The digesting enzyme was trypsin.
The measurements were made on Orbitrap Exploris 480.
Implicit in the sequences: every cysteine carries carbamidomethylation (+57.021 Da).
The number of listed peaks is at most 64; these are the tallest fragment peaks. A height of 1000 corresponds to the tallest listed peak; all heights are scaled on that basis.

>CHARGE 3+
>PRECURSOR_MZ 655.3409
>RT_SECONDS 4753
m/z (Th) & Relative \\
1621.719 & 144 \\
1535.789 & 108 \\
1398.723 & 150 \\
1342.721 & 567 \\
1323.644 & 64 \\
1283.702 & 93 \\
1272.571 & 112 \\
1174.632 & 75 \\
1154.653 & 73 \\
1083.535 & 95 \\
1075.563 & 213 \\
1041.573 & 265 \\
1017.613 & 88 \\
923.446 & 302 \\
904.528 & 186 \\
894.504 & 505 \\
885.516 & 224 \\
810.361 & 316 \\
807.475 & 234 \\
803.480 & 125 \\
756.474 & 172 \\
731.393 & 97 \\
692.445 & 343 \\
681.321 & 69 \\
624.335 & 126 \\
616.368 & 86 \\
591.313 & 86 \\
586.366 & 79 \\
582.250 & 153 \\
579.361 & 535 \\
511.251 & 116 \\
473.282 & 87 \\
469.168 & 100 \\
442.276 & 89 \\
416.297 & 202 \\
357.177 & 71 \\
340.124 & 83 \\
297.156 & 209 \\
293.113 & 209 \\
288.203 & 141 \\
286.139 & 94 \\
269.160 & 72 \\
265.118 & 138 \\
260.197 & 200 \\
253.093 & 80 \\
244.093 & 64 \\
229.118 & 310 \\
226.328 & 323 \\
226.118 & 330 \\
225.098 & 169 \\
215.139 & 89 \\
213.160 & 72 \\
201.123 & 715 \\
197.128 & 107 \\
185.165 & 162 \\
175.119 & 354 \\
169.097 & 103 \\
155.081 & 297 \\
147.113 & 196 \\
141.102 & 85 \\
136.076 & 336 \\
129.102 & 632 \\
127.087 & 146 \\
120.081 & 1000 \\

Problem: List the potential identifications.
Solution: DLISHDELFSDIYKIR (very high)

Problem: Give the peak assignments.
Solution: 120.081 is Imm-F, 201.123 is a2, 579.361 is y4, 894.504 is y7, 175.119 is y1, 692.445 is y5, 136.076 is Imm-Y, 810.361 is b7, 229.118 is b2, 923.446 is b8, 1041.573 is y8, 807.475 is y6, 416.297 is y3, 225.098 is int(SH), 1398.723 is y11, 288.203 is y2, 1272.571 is b11, 1535.789 is y12, 469.168 is int(SHDE), 1283.702 is y10, 340.124 is int(SHD), 253.093 is int(HD), 1154.653 is y9, 681.321 is b6
Looks chimeric with: VLKDQPPNSVEGLLNALR (3+), giving 213.160 is b2, 473.282 is y4, 586.366 is y5, 756.474 is y7, 885.516 is y8